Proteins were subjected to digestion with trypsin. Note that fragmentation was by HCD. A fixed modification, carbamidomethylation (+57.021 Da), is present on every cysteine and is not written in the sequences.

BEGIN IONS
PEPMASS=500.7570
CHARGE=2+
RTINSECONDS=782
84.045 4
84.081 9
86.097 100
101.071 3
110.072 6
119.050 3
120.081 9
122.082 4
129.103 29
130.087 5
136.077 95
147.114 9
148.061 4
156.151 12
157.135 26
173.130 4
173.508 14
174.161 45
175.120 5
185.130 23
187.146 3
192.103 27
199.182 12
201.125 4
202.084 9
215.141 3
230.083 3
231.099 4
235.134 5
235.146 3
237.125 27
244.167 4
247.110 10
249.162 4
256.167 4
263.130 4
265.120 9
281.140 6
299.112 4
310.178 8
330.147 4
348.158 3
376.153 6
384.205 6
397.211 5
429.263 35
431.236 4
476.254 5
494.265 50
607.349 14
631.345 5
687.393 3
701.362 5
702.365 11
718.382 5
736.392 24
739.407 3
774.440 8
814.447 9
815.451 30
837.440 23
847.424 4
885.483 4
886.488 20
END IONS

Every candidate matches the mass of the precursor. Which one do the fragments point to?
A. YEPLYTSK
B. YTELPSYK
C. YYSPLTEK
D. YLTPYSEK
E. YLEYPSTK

B - YTELPSYK.

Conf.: secure
Peak labels: 147.114 (y(1)), 310.178 (y(2)), 397.211 (y(3)), 494.265 (y(4)), 607.349 (y(5)), 736.392 (y(6)), 837.440 (y(7)), 265.120 (b(2)), 129.103 (y(1)-H2O), 130.087 (y(1)-NH3), 476.254 (y(4)-H2O), 718.382 (y(6)-H2O), 247.110 (b(2)-H2O), 376.153 (b(3)-H2O), 237.125 (a(2)), 231.099 (TE internal), 330.147 (PSY-H2O internal), 348.158 (PSY internal), 84.045 (Imm-E-H2O), 84.081 (Imm-K-NH3), 86.097 (Imm-L/I), 136.077 (Imm-Y)